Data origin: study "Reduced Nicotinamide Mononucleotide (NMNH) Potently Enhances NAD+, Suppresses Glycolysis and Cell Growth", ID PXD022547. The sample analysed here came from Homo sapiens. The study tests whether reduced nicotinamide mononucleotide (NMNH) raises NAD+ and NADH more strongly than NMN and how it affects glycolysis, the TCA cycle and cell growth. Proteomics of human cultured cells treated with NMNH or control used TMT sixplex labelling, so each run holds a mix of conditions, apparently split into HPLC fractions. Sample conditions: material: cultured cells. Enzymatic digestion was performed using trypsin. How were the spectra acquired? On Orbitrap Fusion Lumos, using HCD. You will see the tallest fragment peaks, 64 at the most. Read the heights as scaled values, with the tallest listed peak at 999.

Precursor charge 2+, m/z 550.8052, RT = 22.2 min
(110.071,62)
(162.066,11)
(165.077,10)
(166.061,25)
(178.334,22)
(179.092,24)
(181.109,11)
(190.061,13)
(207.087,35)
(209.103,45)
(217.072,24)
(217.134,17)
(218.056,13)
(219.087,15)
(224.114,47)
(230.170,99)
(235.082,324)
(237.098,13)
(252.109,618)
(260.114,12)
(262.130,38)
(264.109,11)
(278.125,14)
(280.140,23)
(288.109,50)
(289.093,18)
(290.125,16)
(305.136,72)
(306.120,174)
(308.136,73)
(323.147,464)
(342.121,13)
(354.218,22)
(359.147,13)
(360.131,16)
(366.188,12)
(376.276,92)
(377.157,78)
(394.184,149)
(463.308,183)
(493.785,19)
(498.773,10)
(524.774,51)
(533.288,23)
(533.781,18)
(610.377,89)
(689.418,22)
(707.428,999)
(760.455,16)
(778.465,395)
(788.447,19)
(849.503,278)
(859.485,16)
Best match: NHAAPFSK(tmt) - 99%
Modified residues: a TMT 6/10/11-plex tag on K8
Calculated mass: 1099.5977 Da
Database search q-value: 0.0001
Precursor neutral mass: 1099.596 Da
Order not fixed by the main ion series: none
Fragment ions: 376.276 y1 | 463.308 y2 | 610.377 y3 | 707.428 y4 | 354.218 y4 2+ | 778.465 y5 | 849.503 y6 | 493.785 y7 2+ | 252.109 b2 | 323.147 b3 | 394.184 b4 | 689.418 y4-H2O | 760.455 y5-H2O | 235.082 b2-NH3 | 305.136 b3-H2O | 306.120 b3-NH3 | 377.157 b4-NH3 | 224.114 a2 | 366.188 a4 | 181.109 int(HA-CO) | 209.103 int(HA) | 280.140 int(HAA) | 110.071 imm. H | 230.170 tag ion